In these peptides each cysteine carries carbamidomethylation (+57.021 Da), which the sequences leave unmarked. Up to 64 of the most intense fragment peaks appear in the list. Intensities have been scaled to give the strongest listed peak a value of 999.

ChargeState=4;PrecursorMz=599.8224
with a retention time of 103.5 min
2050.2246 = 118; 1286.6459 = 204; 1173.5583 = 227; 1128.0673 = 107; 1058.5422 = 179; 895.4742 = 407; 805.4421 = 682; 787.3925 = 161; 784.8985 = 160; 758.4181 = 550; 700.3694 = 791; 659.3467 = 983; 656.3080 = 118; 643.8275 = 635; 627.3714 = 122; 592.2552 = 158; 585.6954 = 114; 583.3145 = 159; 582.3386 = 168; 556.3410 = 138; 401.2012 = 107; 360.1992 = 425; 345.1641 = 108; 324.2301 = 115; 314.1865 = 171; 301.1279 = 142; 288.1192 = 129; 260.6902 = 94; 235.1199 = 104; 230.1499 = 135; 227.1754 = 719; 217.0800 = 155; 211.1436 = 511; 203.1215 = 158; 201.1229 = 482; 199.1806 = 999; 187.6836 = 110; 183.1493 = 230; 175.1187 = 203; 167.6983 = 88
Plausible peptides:
1. LLLSEACPLILDYHVALDNAR (confidence 0.99)
PTMs: only the fixed ones
Formula: C107H174N28O32S
Theoretical neutral mass: 2395.2570 Da
From protein: Adenylosuccinate synthetase (purA, P0A7D6)
Residues: 98-118
Organism: Escherichia coli
Observed mass: 2395.260 Da
Order not shown by the fragments: L3-A6, P8-L9, A16-D18, N19-A20
Matched peaks:
199.1806 → a(2)
659.3467 → y(6)
700.3694 → y(12)^2
227.1754 → b(2)
805.4421 → y(14)^2
643.8275 → y(11)^2
758.4181 → y(7)
211.1436 → int PL
201.1229 → int LS
360.1992 → y(3)
895.4742 → y(8)
183.1493 → int PL-28
1173.5583 → y(10)
1286.6459 → y(11)
175.1187 → y(1)
1058.5422 → y(9)
217.0800 → int SE
301.1279 → int YH
288.1192 → int SEA
627.3714 → b(6)
324.2301 → int PLI
401.2012 → int LSEA

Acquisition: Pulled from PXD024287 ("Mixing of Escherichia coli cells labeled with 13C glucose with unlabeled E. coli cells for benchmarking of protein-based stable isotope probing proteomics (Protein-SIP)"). In terms of species, the sample is from Escherichia coli. Peptides were generated by digestion with trypsin. Mass spectrometer: Q Exactive Plus. Fragmentation method: HCD.